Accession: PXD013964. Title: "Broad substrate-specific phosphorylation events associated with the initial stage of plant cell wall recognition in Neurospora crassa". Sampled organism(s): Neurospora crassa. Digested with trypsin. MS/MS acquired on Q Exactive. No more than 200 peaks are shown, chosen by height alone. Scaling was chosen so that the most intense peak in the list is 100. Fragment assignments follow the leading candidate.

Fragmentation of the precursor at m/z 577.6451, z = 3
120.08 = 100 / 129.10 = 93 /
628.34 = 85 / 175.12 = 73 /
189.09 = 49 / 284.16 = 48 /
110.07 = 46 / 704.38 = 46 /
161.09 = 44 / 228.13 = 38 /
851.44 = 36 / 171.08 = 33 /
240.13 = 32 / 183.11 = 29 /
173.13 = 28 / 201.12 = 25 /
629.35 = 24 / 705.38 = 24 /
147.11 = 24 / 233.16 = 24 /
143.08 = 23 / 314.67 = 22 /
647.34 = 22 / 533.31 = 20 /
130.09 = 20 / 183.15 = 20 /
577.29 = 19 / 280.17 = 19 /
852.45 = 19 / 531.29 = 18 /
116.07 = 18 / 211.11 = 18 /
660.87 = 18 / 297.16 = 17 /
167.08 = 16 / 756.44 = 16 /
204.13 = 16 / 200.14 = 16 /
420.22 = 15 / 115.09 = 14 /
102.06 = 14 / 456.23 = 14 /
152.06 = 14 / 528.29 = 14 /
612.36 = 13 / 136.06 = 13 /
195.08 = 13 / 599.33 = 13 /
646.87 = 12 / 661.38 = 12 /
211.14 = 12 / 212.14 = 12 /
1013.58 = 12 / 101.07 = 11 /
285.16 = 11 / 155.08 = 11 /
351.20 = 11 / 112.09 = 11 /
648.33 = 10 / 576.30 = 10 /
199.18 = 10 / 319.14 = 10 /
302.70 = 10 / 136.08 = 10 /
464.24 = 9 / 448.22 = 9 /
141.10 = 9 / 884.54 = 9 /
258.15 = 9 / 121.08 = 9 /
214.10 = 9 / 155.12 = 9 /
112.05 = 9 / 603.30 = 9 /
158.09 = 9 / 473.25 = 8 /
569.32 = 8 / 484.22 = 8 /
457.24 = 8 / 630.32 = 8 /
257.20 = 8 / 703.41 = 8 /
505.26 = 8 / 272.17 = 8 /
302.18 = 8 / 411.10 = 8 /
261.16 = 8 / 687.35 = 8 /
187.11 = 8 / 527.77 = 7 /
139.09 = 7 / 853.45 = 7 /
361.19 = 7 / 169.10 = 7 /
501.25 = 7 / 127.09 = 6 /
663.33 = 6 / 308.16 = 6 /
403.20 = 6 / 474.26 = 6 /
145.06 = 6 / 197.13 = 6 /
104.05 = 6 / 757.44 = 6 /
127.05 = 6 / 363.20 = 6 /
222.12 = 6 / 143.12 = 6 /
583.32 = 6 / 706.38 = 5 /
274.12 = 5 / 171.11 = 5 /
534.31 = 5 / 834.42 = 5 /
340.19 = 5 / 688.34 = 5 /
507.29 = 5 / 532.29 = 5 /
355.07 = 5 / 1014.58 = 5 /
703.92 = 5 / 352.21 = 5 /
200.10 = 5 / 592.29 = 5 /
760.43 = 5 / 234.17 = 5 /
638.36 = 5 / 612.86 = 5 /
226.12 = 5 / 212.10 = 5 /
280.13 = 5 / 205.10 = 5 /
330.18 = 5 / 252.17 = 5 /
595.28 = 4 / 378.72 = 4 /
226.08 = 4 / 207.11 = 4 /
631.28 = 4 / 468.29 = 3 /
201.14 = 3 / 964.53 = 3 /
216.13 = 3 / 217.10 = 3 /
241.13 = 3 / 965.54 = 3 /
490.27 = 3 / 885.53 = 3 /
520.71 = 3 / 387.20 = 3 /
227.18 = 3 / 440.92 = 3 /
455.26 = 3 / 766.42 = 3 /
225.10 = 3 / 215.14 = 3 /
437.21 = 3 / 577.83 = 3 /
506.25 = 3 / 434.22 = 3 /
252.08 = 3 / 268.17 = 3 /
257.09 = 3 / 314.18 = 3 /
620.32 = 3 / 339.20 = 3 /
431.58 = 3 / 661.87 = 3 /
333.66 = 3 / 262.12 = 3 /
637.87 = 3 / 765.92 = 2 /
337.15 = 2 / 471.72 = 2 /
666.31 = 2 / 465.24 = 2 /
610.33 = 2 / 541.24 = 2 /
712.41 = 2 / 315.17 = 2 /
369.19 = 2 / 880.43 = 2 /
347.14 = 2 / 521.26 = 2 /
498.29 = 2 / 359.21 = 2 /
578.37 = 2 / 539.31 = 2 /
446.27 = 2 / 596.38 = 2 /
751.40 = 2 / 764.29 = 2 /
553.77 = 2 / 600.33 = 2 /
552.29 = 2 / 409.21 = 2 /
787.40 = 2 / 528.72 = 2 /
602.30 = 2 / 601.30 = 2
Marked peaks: 628.34 = y(6) | 175.12 = y(1) | 228.13 = b(2) | 629.35 = y(6) iso1 | 314.67 = y(6)^2 | 531.29 = y(5) | 211.11 = b(2)-NH3 | 756.44 = y(7) | 200.14 = a(2) | 102.06 = E immonium | 612.36 = y(11)^2 | 646.87 = y(12)-H3PO4^2 | 1013.58 = y(9) | 112.09 = R-NH3 immonium | 884.54 = y(8) | 158.09 = y(1)-NH3 | 457.24 = y(4)-NH3 | 703.41 = y(13)-H3PO4^2 | 687.35 = y(12)-NH3^2 | 361.19 = y(3) | 474.26 = y(4) | 340.19 = internal-PIE | 507.29 = y(9)^2 | 532.29 = y(5) iso1 | 1014.58 = y(9) iso1 | 703.92 = y(13)-H3PO4^2 iso1 | 760.43 = y(14)-H3PO4^2 | 612.86 = y(11)^2 iso1 | 378.72 = y(7)^2 | 201.14 = a(2) iso1 | 268.17 = internal-PGL | 620.32 = b(11)-H2O^2 | 339.20 = internal-PGLA | 610.33 = y(6)-H2O | 315.17 = y(6)^2 iso1 | 498.29 = y(9)-H2O^2 | 596.38 = internal-PIEKK
Potential peptides: {"LNIS[Phospho]PIEKKPGLADR": "very strong, 99%"}
Modified residues: phosphorylation on S4; Error: +0.4 ppm; Bond coverage: 10 of 14; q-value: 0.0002; Protein match: Fso1 (so, Q7SDK1); Measured neutral mass: 1729.913 Da; Order not shown by the fragments: L1-N2, I3-S4, P5-I6, A13-D14